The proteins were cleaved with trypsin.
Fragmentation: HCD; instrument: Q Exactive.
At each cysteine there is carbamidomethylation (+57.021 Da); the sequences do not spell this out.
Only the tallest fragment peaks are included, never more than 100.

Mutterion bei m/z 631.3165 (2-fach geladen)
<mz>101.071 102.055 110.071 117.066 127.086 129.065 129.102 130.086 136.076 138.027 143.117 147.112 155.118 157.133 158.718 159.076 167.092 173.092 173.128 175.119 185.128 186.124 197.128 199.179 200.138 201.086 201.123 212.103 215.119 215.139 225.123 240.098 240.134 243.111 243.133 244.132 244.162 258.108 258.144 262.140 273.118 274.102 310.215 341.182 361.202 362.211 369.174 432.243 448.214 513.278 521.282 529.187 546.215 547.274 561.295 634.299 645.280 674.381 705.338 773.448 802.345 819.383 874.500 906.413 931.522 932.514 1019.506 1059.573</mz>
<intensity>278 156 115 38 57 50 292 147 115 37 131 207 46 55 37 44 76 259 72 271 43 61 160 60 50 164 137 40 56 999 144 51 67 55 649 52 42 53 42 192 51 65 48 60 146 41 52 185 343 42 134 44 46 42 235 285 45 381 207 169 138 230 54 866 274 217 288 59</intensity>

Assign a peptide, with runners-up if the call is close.
* ELISNASDAVDK (prob. 0.99)

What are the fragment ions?
102.055 a_1, 129.102 y_1-H2O, 130.086 y_1-NH3, 147.112 y_1, 159.076 int AS, 173.128 int IS-CO, 201.123 int IS, 215.139 a_2, 225.123 b_2-H2O, 243.133 b_2, 244.132 y_2-H2O, 262.140 y_2, 273.118 int SNA, 274.102 int ASD, 361.202 y_3, 432.243 y_4, 547.274 y_5, 634.299 y_6, 705.338 y_7, 802.345 y_8-NH3, 819.383 y_8, 906.413 y_9, 1019.506 y_10